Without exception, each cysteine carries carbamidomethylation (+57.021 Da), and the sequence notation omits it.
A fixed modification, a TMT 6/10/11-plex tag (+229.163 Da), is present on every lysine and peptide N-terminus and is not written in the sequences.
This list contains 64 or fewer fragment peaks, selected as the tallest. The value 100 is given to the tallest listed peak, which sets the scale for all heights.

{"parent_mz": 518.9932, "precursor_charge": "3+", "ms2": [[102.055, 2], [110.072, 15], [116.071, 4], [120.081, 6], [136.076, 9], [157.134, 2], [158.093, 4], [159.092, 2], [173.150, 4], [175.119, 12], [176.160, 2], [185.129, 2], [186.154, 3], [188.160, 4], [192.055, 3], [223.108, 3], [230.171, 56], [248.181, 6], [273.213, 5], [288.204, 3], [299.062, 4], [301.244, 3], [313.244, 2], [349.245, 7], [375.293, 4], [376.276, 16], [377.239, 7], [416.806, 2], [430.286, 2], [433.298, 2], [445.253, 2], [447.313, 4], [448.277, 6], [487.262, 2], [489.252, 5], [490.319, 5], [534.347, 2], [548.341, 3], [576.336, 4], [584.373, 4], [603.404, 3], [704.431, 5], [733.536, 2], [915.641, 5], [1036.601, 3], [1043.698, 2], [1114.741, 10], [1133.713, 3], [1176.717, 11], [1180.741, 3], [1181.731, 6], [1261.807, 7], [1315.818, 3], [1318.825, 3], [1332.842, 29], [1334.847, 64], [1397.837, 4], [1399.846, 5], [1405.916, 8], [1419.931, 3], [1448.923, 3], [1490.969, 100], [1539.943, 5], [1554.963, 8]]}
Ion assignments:
  376.276 y1+
  733.536 y2+
  416.806 y3++
  490.319 y4++
  377.239 b1+
  448.277 b2+
  576.336 b3+
  915.641 y4-CH4SO+
  1043.698 y5-CH4SO+
  1114.741 y6-CH4SO+
  349.245 a1+
  548.341 a3+
  1554.963 p+
  120.081 F immonium
  230.171 tag ion
Candidate peptides:
#1 FAQM[Oxidation]VKK [90%]
Mods: oxidation on M4 | Formula: C63[13C]12H126N13[15N]3O16S | Share of listed intensity explained: 26% | Backbone bonds with an ion: 6 of 6 | Organism: Homo sapiens | Order taken from the database: none

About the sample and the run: Organism of origin: Homo sapiens. Recorded for this sample: strain: iPSC line with NKX2-1 GFP and SFTPC tdTomato reporters; material: iPSC-derived alveolar epithelial type 2 cells; genotype: doxycycline-inducible KRAS G12D in AAVS1; extract: whole proteome; tmt mix: doxycycline vs vehicle. The digest was prepared with trypsin. Acquired on Q Exactive HF-X. The software merged each recognised isotope cluster into one peak at charge 1.